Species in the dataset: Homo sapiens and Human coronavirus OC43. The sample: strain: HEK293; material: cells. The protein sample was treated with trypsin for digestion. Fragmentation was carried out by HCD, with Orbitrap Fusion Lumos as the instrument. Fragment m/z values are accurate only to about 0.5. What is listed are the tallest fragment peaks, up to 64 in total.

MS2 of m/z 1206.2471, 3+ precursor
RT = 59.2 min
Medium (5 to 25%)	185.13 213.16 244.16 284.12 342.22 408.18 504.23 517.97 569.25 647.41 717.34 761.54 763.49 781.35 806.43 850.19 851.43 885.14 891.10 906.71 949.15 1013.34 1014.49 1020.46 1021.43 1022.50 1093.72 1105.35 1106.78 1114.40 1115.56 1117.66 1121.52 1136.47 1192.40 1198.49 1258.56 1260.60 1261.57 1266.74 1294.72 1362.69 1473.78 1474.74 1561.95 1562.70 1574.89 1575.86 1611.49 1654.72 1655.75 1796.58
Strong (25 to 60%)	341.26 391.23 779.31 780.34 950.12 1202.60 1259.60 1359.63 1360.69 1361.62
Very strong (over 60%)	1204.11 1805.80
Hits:
  M[Oxidation]FILDRVEGDTC[Carbamidomethyl]SLNEFTITGSTYAPIGEVHK - confident
Mods: oxidation on M1 and carbamidomethylation on C12
Formula: C158H246N40O53S2
Calculated monoisotopic mass: 3615.7225 Da
Explained intensity: 30%
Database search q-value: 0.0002
From protein: Sarcoplasmic/endoplasmic reticulum calcium ATPase 2 (ATP2A2, P16615)
Position in protein: 366-397
Protein's organism: Homo sapiens
Neutral mass: 3615.719 Da
Identified fragments: [(1204.11, "y22-H2O++"), (779.31, "y7"), (1359.63, "y13"), (780.34, "y7 isotope"), (850.19, "y8"), (1258.56, "y12"), (1013.34, "y9"), (1192.40, "b10"), (569.25, "y5"), (284.12, "y2"), (1014.49, "y9 isotope"), (1114.40, "y10"), (949.15, "b16++"), (647.41, "b11++"), (408.18, "b3"), (1020.46, "b8"), (1115.56, "y10 isotope")]